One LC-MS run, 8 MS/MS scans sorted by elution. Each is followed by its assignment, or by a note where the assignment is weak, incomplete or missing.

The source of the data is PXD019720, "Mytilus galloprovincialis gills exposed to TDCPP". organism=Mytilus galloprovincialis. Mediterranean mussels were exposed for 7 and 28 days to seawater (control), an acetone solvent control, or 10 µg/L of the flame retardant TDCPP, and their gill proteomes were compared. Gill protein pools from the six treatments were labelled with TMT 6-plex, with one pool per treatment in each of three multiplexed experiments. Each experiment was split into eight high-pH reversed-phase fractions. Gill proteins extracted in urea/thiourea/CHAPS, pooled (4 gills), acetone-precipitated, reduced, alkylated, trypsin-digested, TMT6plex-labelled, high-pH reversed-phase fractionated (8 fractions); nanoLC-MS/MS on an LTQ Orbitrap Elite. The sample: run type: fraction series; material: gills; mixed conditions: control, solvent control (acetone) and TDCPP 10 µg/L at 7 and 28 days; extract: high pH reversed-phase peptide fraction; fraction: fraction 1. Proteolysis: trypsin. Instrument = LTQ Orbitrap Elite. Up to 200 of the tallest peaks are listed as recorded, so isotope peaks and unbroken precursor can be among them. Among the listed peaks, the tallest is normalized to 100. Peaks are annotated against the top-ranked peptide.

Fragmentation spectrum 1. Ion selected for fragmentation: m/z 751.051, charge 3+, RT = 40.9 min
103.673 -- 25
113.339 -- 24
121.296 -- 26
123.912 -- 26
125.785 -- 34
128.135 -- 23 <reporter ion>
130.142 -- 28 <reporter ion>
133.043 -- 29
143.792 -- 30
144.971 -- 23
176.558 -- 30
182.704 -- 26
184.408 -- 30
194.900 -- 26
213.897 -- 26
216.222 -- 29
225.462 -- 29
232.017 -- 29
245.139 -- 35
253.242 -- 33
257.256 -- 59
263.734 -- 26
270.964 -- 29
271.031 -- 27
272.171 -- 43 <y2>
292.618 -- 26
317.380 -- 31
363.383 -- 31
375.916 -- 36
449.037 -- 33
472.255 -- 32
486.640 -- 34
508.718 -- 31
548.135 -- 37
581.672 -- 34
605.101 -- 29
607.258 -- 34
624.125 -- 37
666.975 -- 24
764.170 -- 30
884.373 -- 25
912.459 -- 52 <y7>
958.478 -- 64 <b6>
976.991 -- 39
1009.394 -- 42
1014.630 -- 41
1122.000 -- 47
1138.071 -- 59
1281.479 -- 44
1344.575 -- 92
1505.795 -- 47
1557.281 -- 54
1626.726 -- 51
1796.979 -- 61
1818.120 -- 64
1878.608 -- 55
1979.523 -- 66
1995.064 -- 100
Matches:
- (+229.16)-ESQQQQPNAVQQQQQPR: 45%

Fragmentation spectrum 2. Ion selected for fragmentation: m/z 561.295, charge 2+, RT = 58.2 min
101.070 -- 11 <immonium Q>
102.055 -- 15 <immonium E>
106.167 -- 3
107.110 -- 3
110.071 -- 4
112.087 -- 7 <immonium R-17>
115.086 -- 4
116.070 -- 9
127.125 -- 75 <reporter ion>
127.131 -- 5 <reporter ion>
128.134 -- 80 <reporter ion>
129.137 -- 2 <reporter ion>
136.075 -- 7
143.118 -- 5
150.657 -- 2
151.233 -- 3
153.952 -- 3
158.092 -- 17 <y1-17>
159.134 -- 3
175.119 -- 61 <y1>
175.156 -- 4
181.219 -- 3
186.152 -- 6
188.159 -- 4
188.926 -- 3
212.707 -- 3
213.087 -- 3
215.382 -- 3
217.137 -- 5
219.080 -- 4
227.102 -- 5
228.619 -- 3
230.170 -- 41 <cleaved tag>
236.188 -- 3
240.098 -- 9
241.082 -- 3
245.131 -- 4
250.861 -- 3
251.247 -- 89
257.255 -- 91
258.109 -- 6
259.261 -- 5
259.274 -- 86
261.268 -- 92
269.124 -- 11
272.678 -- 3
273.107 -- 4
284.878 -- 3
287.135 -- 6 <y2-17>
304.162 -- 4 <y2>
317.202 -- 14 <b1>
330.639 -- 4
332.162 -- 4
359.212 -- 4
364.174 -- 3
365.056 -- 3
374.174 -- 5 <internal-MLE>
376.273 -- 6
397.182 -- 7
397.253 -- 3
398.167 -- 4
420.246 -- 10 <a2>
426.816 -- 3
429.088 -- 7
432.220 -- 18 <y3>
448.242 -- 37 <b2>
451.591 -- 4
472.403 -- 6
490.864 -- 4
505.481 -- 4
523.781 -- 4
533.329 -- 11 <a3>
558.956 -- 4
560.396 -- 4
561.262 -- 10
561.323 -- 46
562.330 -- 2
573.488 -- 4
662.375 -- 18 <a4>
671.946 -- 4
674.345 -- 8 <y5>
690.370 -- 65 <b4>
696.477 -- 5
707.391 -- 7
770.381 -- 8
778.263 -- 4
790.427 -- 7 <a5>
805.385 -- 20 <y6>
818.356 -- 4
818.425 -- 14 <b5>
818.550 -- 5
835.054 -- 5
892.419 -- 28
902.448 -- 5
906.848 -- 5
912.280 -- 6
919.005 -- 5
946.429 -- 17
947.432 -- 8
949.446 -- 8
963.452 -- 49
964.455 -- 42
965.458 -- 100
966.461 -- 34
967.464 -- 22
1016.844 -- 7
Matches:
- (+229.16)-SMLEQER: 30%

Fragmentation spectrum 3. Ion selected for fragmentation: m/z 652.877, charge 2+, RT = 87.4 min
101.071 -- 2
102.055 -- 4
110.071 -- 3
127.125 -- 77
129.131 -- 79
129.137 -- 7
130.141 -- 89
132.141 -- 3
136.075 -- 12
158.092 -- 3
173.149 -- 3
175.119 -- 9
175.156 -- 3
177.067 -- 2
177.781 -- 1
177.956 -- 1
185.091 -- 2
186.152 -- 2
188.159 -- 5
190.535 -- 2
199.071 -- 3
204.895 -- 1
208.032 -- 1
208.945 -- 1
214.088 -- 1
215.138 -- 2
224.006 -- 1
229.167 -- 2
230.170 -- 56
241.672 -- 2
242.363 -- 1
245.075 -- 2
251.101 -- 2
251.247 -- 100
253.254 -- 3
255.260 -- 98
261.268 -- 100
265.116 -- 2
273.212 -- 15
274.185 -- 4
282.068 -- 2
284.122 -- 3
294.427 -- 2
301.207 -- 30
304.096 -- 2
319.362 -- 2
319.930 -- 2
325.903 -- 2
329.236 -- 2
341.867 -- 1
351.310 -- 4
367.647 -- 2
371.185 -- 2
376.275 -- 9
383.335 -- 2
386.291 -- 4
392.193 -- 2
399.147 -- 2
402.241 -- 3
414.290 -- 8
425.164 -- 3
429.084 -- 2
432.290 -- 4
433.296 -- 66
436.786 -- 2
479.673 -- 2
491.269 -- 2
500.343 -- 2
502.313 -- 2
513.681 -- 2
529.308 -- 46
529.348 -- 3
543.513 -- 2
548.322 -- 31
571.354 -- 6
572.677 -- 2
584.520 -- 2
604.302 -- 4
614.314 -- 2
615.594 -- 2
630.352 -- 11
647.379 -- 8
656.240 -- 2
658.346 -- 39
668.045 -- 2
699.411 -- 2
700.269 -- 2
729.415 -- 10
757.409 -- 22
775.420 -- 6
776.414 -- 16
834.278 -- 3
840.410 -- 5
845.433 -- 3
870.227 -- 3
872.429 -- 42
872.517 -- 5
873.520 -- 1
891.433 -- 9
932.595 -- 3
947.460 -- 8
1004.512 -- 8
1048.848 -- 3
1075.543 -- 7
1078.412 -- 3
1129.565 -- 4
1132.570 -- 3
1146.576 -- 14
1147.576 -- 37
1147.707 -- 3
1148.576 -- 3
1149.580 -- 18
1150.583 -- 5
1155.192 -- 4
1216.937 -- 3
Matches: no confident match

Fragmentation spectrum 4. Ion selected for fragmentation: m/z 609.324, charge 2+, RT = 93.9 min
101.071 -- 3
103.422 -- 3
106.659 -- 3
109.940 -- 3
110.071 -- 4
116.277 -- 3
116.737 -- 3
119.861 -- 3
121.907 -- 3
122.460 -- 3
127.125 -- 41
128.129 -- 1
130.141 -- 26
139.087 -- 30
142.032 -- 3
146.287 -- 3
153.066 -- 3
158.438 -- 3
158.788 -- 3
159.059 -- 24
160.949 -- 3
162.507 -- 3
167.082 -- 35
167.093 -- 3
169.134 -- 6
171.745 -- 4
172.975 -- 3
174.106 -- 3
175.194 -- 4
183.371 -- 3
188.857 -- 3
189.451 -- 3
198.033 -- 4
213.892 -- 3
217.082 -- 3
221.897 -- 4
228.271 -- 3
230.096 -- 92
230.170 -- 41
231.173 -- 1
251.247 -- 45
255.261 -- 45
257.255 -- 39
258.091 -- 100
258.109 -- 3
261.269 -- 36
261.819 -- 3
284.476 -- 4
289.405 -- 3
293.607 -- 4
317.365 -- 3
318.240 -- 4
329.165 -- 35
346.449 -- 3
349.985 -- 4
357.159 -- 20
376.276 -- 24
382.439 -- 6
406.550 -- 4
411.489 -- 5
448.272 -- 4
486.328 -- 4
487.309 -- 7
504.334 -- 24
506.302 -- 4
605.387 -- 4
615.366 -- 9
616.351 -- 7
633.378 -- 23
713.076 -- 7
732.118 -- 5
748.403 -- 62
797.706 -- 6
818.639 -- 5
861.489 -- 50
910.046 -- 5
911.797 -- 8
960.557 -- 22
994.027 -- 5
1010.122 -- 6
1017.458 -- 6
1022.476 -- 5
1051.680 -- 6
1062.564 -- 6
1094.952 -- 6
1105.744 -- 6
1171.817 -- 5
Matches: no peptide assigned

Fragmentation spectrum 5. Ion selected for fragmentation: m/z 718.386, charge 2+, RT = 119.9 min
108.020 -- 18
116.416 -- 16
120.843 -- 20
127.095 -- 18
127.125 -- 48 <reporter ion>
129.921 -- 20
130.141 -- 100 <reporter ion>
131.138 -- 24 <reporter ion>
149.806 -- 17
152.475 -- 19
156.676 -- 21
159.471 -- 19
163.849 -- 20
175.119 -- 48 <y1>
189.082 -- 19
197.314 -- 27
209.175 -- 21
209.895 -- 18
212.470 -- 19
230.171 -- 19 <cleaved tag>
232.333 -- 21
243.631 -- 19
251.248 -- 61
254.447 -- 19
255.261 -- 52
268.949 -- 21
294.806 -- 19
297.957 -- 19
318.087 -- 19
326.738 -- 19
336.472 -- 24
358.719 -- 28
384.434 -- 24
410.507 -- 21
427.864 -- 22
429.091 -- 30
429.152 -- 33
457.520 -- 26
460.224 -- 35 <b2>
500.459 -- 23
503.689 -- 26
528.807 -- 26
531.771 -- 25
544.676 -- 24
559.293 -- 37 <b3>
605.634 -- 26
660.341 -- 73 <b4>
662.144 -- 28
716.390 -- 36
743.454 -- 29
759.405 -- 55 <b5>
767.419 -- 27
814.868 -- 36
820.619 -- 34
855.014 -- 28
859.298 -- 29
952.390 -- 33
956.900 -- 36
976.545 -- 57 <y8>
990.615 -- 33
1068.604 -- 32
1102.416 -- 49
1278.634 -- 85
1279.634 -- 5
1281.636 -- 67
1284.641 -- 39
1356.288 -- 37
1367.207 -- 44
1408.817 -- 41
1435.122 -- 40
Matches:
- (+229.16)-DDVTVPYIER: 65%

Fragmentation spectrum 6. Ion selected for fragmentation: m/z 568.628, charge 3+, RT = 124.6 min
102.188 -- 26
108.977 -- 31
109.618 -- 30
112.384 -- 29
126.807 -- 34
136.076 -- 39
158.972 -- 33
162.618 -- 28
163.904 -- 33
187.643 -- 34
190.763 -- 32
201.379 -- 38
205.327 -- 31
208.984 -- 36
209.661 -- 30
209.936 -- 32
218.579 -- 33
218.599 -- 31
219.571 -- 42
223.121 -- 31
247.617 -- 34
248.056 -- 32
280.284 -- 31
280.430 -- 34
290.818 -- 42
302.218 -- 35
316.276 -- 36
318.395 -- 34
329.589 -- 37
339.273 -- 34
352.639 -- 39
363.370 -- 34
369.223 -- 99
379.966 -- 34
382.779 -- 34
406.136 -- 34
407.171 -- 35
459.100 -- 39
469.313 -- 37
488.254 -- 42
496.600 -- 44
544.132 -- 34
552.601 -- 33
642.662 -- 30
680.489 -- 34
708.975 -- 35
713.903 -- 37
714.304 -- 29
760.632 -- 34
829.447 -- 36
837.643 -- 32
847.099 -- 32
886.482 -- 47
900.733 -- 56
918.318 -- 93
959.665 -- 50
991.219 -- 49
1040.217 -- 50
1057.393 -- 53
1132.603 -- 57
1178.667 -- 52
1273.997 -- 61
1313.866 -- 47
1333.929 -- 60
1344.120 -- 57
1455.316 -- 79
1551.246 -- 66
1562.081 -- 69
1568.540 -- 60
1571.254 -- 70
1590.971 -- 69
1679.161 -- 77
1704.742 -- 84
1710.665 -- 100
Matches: no reliable match

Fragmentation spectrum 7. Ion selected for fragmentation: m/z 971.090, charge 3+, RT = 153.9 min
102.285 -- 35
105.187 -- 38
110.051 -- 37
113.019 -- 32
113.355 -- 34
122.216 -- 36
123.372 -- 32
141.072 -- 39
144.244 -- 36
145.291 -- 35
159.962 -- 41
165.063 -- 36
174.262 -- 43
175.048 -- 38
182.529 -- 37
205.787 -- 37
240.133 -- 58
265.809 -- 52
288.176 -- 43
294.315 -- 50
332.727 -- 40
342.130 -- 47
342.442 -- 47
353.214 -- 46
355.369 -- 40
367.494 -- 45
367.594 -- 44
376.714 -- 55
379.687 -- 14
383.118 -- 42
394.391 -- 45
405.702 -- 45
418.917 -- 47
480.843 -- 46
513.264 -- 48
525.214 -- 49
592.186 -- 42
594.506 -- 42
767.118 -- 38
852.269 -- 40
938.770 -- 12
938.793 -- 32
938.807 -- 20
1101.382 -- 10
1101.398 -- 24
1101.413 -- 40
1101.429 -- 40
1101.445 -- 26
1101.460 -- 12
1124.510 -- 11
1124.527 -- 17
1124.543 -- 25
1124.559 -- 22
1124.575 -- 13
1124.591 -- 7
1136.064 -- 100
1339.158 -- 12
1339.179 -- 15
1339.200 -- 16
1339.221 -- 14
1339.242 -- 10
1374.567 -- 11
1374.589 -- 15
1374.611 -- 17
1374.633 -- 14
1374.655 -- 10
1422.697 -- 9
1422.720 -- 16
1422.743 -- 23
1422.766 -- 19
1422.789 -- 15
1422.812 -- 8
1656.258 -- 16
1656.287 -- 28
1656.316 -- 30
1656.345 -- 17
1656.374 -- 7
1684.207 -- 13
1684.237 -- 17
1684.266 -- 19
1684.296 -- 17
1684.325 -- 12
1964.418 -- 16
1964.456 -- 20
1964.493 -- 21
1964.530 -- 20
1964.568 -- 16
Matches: not identified

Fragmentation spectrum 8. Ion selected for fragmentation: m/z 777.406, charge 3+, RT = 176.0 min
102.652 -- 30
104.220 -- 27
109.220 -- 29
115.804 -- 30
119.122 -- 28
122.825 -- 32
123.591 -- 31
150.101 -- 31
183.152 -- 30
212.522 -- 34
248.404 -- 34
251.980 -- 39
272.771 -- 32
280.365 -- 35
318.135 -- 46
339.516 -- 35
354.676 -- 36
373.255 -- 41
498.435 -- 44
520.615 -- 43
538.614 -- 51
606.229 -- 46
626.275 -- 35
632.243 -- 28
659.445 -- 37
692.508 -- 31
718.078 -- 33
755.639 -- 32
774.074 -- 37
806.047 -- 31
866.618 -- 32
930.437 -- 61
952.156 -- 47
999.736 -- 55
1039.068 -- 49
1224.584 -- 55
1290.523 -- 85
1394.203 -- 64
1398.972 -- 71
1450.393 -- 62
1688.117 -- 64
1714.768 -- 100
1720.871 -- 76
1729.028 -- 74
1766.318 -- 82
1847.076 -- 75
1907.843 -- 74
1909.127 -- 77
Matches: unidentified